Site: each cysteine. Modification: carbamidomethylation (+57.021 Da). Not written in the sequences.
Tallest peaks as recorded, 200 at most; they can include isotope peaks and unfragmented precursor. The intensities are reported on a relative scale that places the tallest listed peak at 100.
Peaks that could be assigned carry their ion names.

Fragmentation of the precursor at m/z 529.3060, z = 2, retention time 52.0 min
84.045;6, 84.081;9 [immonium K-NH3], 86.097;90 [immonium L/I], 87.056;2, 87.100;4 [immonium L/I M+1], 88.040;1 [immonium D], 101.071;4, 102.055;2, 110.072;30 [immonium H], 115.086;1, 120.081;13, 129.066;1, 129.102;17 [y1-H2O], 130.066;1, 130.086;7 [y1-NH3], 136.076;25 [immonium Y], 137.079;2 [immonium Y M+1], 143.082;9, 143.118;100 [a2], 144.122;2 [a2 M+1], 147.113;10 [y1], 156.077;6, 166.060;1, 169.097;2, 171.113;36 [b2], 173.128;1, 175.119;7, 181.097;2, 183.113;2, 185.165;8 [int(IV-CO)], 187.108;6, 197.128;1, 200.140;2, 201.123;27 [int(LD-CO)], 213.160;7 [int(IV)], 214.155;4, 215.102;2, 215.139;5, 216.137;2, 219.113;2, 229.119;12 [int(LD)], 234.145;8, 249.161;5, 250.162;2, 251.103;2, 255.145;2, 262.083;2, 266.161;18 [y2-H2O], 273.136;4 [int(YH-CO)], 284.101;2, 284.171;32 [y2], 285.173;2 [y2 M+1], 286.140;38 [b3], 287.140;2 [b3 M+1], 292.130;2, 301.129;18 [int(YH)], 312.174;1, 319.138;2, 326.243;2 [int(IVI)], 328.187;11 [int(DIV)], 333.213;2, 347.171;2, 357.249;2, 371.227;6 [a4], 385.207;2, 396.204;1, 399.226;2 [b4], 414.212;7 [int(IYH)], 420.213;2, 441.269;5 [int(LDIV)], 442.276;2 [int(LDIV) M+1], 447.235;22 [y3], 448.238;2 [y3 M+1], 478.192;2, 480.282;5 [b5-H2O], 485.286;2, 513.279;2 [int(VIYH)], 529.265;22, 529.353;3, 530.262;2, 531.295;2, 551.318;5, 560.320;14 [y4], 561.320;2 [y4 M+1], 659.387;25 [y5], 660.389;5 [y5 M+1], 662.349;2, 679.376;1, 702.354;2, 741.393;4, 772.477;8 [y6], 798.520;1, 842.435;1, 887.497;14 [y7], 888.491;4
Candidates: {"GLDIVIYHK": 0.99}
Modified residues: none; Chemical formula: C50H80N12O13; Cleavages seen: 7 of 8; Protein match: TCTP domain-containing protein (DPMN_139283, A0A9D4G983); Residues: 69-77; Taxon: Dreissena polymorpha; Precursor neutral mass: 1056.597 Da

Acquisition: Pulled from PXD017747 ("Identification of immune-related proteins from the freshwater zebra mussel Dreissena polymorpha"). The sample derives from Dreissena polymorpha. Digested with trypsin. Instrument used: Q Exactive HF.